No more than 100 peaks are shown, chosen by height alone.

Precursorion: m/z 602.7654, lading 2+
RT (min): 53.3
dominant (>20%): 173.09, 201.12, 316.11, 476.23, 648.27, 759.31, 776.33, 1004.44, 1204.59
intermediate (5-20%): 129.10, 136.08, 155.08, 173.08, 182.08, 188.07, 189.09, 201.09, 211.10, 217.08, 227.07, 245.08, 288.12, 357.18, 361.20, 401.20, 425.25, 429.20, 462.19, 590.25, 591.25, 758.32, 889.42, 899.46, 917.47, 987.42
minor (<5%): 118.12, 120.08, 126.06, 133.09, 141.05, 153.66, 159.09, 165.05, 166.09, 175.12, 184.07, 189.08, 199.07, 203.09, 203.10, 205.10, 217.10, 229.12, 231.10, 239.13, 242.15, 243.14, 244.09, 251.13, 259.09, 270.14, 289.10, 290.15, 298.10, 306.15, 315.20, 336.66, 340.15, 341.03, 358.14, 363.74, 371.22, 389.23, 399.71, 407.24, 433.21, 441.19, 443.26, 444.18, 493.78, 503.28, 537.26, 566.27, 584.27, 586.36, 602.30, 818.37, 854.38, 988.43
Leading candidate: AEDIQGDDRW
Confidence: almost certain
Alternatives: nothing close
PTMs: none
Cleavages seen: 7 of 9
From protein: Platelet-activating factor acetylhydrolase IB subunit alpha2 (PAFAH1B2, P68402)
Observed mass: 1203.516 Da
Fragment ions:
776.33,y6
648.27,y5
1004.44,y8
316.11,b3
759.31,y6-NH3
173.09,a2
476.23,y3
201.12,internal-DI-CO
201.09,b2
401.20,a4
889.42,y7
361.20,y2
987.42,y8-NH3
429.20,b4
217.08,internal-ED-CO
758.32,y6-H2O
245.08,internal-ED
227.07,internal-ED-H2O
357.18,internal-DIQ
288.12,a3
205.10,y1
229.12,internal-DI
159.09,Imm-W
444.18,internal-GDDR
242.15,internal-IQ
298.10,b3-H2O
988.43,y8-NH3 iso1

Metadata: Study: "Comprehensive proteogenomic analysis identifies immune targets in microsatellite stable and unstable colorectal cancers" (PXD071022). Sample: Homo sapiens. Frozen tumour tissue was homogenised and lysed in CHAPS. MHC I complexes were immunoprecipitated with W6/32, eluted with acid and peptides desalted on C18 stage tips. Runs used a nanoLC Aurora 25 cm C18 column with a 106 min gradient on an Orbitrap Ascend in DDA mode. Experimental condition: material: primary tumor tissue (sigmoid colon); clinical group: colon adenocarcinoma; extract: HLA class I peptides (W6/32 immunoprecipitation). The workflow contained no protease digestion step. Mass spectrometer used: Orbitrap Ascend.